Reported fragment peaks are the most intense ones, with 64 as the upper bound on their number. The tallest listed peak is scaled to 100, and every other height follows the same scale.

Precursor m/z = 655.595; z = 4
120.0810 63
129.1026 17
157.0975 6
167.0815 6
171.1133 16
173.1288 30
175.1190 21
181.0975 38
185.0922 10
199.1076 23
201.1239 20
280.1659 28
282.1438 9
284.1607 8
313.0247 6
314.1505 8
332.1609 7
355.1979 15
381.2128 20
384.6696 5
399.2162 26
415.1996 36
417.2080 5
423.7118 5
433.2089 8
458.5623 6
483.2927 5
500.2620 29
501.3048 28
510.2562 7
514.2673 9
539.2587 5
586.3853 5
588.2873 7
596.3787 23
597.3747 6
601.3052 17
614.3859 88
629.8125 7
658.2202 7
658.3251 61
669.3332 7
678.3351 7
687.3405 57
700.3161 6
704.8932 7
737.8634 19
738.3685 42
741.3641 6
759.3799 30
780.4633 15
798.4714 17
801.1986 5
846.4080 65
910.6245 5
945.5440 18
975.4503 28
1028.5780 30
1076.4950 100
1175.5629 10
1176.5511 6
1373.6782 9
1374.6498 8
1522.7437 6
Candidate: KSATLLPSFTVTPTVTESTGTTSHR [99%]
Modified residues: none
Molecular formula: C113H187N31O40
Calculated mass: 2618.3552 Da
Intensity explained: 77%
Bond coverage: 16 of 24
Source protein: Macrosialin (CD68, P34810)
Protein positions: 28-52
Stretches of unproven order: K1-L5, P7-S8, T10-V11, P13-T14, S23-H24
Annotation:
F immonium	120.0810
PS-CO internal	157.0975
PS-H2O internal	167.0815
TV-CO internal	173.1288
y1	175.1190
PS internal	185.0922
b2-NH3	199.1076
TV internal	201.1239
PSF-H2O internal	314.1505
PSF internal	332.1609
y3	399.2162
y8-NH3++	415.1996
y8++	423.7118
PSFT internal	433.2089
y13+++	458.5623
b5-H2O	483.2927
y4	500.2620
b5	501.3048
y11++	588.2873
b6-H2O	596.3787
y5	601.3052
b6	614.3859
y12-H2O++	629.8125
y6	658.3251
y19+++	669.3332
y13-H2O++	678.3351
y13++	687.3405
y14++	737.8634
y7-H2O	741.3641
y7	759.3799
b8-H2O	780.4633
b8	798.4714
y8	846.4080
b9	945.5440
y9	975.4503
b10-H2O	1028.5780
y10	1076.4950
y11	1175.5629
y13	1373.6782

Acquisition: Origin (species): Homo sapiens. Digest: trypsin. Fragmentation mode: HCD.